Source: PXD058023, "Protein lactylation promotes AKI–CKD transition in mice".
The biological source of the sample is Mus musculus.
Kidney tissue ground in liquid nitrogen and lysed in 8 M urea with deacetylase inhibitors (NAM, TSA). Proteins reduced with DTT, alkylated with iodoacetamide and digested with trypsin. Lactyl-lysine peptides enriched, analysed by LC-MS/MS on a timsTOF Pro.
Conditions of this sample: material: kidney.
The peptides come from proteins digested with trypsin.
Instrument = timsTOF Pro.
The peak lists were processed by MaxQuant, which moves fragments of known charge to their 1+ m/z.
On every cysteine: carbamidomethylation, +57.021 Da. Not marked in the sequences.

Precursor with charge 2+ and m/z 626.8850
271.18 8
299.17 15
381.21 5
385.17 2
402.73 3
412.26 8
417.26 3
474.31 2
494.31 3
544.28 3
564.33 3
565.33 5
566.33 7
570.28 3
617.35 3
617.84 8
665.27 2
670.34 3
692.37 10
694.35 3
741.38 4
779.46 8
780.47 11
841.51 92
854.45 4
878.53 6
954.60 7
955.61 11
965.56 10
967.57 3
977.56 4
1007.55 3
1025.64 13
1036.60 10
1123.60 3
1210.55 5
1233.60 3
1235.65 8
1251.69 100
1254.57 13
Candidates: {"NLAIPVVNK[hydroxyisobutyryl]AK": "very low", "NLAIPVVNKAK[hydroxyisobutyryl]": "very low"}
Neutral mass: 1251.755 Da
Labelled peaks under the best match:
271.18 8 a3
299.17 15 b3
381.21 5 none
385.17 2 none
402.73 3 none
412.26 8 b4
417.26 3 none
474.31 2 none
494.31 3 none
544.28 3 none
564.33 3 none
565.33 5 none
566.33 7 none
570.28 3 none
617.35 3 none
617.84 8 none
665.27 2 none
670.34 3 none
692.37 10 none
694.35 3 none
741.38 4 none
779.46 8 none
780.47 11 none
841.51 92 y7
854.45 4 none
878.53 6 none
954.60 7 y8
955.61 11 none
965.56 10 none
967.57 3 none
977.56 4 none
1007.55 3 none
1025.64 13 y9
1036.60 10 none
1123.60 3 none
1210.55 5 none
1233.60 3 none
1235.65 8 none
1251.69 100 none
1254.57 13 none